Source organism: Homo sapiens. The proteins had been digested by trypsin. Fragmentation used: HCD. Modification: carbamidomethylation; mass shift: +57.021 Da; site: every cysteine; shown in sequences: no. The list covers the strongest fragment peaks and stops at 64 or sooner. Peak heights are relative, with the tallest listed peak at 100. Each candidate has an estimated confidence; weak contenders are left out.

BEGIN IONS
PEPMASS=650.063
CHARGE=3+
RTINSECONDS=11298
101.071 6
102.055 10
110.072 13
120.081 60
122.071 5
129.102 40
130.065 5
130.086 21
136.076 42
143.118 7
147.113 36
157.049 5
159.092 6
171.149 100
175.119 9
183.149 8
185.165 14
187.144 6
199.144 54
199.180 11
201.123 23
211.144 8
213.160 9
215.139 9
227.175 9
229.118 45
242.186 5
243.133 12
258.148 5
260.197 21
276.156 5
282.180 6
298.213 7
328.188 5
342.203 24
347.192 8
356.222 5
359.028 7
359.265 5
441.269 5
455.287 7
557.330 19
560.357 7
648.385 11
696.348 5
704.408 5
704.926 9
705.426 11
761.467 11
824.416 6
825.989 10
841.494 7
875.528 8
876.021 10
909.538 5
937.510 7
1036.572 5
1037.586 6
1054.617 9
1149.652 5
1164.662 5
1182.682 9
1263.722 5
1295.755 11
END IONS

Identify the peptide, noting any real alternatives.
- VVVELILQGRPWAQVLK - confident, 99%

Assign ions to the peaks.
ion	m/z
y1	147.11
y2	260.20
y3	359.27
y7	841.49
y9	1054.62
y10	1182.68
y11	1295.76
y11²⁺	648.39
y12²⁺	704.93
y13²⁺	761.47
y14²⁺	825.99
y15²⁺	875.53
b2	199.14
b3	298.21
y1-H2O	129.10
y1-NH3	130.09
y2-H2O	242.19
y9-NH3	1037.59
a2	171.15
internal-VVE	328.19
internal-VEL	342.20
internal-VVEL	441.27
internal-VELI	455.29
imm Q	101.07
imm E	102.06
imm W	159.09
y12²⁺ isotope	705.43

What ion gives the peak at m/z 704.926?
You are looking at y12²⁺ at m/z 704.926, which corresponds to the last 12 residues (ILQGRPWAQVLK), charge 2+.

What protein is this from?
TERF1-interacting nuclear factor 2 (TINF2, Q9BSI4), residues 65 to 81.